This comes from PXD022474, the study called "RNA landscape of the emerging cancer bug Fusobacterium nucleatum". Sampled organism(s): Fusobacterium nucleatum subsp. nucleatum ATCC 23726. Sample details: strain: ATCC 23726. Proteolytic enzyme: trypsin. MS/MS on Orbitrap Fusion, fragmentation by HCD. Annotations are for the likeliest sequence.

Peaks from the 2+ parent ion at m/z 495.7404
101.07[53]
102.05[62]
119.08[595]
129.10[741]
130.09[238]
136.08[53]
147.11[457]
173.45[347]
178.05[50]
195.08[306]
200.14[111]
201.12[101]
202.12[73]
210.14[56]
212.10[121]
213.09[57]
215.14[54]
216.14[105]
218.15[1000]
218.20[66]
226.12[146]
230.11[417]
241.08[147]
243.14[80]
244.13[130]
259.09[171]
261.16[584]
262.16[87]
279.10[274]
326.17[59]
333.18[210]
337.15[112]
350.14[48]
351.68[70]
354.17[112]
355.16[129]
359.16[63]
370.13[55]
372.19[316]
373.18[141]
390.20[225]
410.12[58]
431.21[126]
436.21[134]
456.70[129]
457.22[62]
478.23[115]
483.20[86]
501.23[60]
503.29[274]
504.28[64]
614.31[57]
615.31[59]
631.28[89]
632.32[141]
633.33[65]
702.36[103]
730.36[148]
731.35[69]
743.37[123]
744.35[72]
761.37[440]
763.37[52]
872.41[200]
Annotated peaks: [(147.11, "y1 +K"), (261.16, "y2 +N"), (390.20, "y3 +E"), (503.29, "y4 +I"), (632.32, "y5 +E"), (761.37, "y6 +E"), (230.11, "b2 +TQ"), (359.16, "b3 +E"), (129.10, "y1-H2O"), (130.09, "y1-NH3"), (244.13, "y2-NH3"), (372.19, "y3-H2O"), (243.14, "y4-H2O^2"), (614.31, "y5-H2O"), (615.31, "y5-NH3"), (743.37, "y6-H2O"), (744.35, "y6-NH3"), (872.41, "y7-NH3"), (436.21, "y7-H2O^2"), (212.10, "b2-H2O"), (213.09, "b2-NH3"), (202.12, "a2"), (101.07, "immonium Q"), (102.05, "immonium E")]
Sequences that fit: {"TQEEIENK": "99%"}
Modified residues: none
Elemental formula: C40H67N11O18
Calculated mass: 989.4666 Da
Mass error: -0.3 ppm
Share of listed intensity explained: 47%
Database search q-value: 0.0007
Protein: PSP1 C-terminal domain protein (yaaT, D5REE9)
Position in protein: 300-307